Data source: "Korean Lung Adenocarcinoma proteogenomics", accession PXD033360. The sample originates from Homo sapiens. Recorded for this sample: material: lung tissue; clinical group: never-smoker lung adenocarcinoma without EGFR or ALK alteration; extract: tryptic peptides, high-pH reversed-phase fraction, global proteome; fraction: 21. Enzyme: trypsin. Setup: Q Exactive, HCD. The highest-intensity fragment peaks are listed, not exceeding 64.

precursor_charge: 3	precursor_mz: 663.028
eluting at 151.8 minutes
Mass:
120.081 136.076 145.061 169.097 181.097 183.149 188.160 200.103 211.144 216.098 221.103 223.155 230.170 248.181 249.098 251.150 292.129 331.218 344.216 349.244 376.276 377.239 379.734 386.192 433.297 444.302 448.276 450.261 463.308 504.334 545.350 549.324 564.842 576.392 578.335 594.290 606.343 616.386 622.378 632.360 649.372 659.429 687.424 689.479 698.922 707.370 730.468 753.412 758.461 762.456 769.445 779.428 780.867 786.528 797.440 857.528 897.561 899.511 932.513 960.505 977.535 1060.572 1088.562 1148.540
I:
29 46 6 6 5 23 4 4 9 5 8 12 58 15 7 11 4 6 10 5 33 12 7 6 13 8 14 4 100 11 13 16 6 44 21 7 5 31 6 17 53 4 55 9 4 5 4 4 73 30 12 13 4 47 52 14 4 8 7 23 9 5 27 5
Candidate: (tmt)-FATTFYQHLADSK(tmt)
Match confidence: almost certain
Runners-up: none found
PTMs: a TMT 6/10/11-plex tag on the N-terminus and a TMT 6/10/11-plex tag on K13
Share of listed intensity explained: 55%
Backbone bonds with an ion: 11 of 12
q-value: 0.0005
Protein match: Antithrombin-III (SERPINC1, P01008)
Residues: 90-102
Species: Homo sapiens
Precursor neutral mass: 1986.062 Da
Matched peaks: 120.08 is immonium F | 136.08 is immonium Y | 223.16 is y2-H2O^2 | 230.17 is tag ion | 251.15 is internal HL | 292.13 is internal YQ | 349.24 is a1 | 376.28 is y1 | 377.24 is b1 | 448.28 is b2 | 450.26 is y6^2 | 463.31 is y2 | 549.32 is b3 | 578.34 is y3 | 632.36 is b4-H2O | 649.37 is y4 | 762.46 is y5 | 769.45 is a5 | 779.43 is b5-H2O | 797.44 is b5 | 899.51 is y6 | 932.51 is a6 | 960.51 is b6 | 1060.57 is a7 | 1088.56 is b7
Probable second peptide in the scan: (tmt)-TLTAAAVSGAQPILSK(tmt) (3+, m/z 662.74): 444.30 is b2 | 545.35 is b3 | 576.39 is y3 | 616.39 is b4 | 687.42 is b5 | 689.48 is y4 | 758.46 is b6 | 786.53 is y5 | 857.53 is b7